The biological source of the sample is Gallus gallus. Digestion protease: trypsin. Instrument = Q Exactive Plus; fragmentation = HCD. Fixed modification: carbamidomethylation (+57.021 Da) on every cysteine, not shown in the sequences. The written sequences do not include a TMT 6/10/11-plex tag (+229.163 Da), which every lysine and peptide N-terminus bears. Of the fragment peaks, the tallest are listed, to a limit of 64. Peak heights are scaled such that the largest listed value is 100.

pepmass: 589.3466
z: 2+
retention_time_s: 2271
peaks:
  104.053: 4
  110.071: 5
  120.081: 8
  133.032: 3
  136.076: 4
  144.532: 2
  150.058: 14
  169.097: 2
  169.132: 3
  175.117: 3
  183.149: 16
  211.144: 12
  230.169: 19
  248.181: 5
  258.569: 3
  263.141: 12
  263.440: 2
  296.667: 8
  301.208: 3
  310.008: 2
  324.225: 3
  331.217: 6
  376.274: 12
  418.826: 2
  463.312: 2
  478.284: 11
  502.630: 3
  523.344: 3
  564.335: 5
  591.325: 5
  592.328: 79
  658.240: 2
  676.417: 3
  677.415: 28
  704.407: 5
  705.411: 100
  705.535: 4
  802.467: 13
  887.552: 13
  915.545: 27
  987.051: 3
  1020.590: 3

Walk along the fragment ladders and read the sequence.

Charge 2+ and m/z 589.3466 put the neutral mass of the precursor at 1176.679 Da.

The b ions, taken from the N-terminus, build up from a proton (1.007):
b1 331.217: +330.210 = T with the terminal +229.16
b2 478.284: +147.067 = F
b3 592.328: +114.044 = N
b4 705.411: +113.083 = L/I
b5 802.467: +97.056 = P
b6 915.545: +113.078 = L/I
From: last b ion; to: whole peptide (MH+ - H2O); difference: 244.13 = possibly F + P, or L/I + M

These singly charged ions give only part of the sequence: TFNLPL<244.13>. Mass does not tell L from I, so L stands for either.

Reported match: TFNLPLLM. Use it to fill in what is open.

LM weighs 244.125, for the gap of 244.13.
The peptide's calculated mass is 1176.678 Da.

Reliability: 0.99
Assigned peaks: 104.05 Imm-M, 120.08 Imm-F, 150.06 y1, 183.15 internal-LP-CO, 211.14 internal-LP, 230.17 cleaved tag, 263.14 y2, 324.23 internal-LPL, 331.22 b1, 478.28 b2, 564.34 a3, 592.33 b3, 677.42 a4, 705.41 b4, 802.47 b5, 887.55 a6, 915.55 b6